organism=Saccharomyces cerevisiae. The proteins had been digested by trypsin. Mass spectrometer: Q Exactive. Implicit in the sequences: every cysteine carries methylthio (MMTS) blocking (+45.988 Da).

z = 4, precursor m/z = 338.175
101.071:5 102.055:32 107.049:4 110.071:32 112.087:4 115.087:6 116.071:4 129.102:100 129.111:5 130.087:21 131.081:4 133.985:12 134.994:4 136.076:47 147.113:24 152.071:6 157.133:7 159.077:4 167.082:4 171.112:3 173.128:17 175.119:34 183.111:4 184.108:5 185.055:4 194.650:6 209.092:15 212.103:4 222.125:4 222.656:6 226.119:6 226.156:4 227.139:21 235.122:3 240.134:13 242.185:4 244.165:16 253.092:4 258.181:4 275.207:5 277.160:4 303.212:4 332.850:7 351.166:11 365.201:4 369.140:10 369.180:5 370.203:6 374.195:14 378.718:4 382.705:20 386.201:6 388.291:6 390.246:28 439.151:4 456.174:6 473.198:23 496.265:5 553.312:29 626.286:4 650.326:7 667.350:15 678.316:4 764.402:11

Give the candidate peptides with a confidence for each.
INKDDPNYSKR, 0.99

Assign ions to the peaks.
112.087 imm(R-NH3)
136.076 imm(Y)
175.119 y1
277.160 y4 2+
303.212 y2
374.195 y6-NH3 2+
382.705 y6 2+
390.246 y3
473.198 internal NKDD
553.312 y4
650.326 y5-NH3
667.350 y5
764.402 y6

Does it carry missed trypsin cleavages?
Uncut after K3 and K10; total 2.

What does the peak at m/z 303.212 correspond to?
The m/z 303.212 peak is y2, meaning the last 2 residues (KR), charge 1+.

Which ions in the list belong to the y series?
y1, y2, y3, y4, y5 and y6.